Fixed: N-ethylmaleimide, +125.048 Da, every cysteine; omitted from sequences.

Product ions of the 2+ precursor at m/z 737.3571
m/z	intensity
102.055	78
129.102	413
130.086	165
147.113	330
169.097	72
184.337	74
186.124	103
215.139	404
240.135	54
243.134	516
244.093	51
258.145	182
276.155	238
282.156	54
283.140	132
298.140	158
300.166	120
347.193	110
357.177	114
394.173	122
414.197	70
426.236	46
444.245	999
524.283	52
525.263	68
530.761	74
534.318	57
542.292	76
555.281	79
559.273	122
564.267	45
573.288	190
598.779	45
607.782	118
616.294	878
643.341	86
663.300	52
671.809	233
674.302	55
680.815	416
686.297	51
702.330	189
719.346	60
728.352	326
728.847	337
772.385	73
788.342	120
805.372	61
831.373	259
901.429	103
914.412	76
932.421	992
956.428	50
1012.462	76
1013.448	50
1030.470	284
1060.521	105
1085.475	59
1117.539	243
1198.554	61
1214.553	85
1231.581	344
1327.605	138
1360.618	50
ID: IENGKTEEEPAEK
Conf.: 0.99
Other possibilities: none in contention
Mods: none
Chemical formula: C61H100N16O26
Theoretical neutral mass: 1472.6995 Da
Intensity explained: 91%
Bond coverage: 12 of 12
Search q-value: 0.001
Source protein: Prothymosin alpha (CELE_T24B8.3, Q22719)
Residues: 31-43
Organism: Caenorhabditis elegans
Precursor neutral mass: 1472.700 Da
Annotated peaks:
y1 +K	147.113
y2 +E	276.155
y3 +A	347.193
y4 +P	444.245
y5 +E	573.288
y6 +E	702.330
y7 +E	831.373
y8 +T	932.421
y9 +K	1060.521
y9++	530.761
y10 +G	1117.539
y10++	559.273
y11 +N	1231.581
y11++	616.294
y12 +E	1360.618
y12++	680.815
b2 +IE	243.134
b3 +N	357.177
b4 +G	414.197
b5 +K	542.292
b6 +T	643.341
b7 +E	772.385
b8 +E	901.429
b9 +E	1030.470
b10++ +P	564.267
b11 +A	1198.554
b12 +E	1327.605
y1-H2O	129.102
y1-NH3	130.086
y2-H2O	258.145
y4-H2O	426.236
y5-H2O	555.281
y8-H2O	914.412
y11-NH3	1214.553
y11-NH3++	607.782
y12-H2O++	671.809
b5-H2O	524.283
b5-NH3	525.263
b9-H2O	1012.462
b9-NH3	1013.448
a2	215.139
precursor-H2O++	728.352
precursor-NH3++	728.847
int(PA)	169.097
int(GK)	186.124
int(EN)	244.093
int(EPA)	298.140
int(NGK)	300.166
imm. E	102.055

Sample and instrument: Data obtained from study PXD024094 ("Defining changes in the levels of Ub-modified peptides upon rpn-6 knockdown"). organism=Caenorhabditis elegans. Worms lysed in urea, trypsin digested, diGly (K-ε-GG) antibody enrichment of Ub-peptides, C18 StageTip cleanup, label-free LC-MS/MS on Q Exactive Plus. Sample conditions: material: whole worms; genotype: wild type; time: day 5 of adulthood; extract: diGly (K-ε-GG) peptide enrichment; treatment: vector RNAi (control). Proteolytic enzyme: trypsin. Spectra were acquired by HCD fragmentation.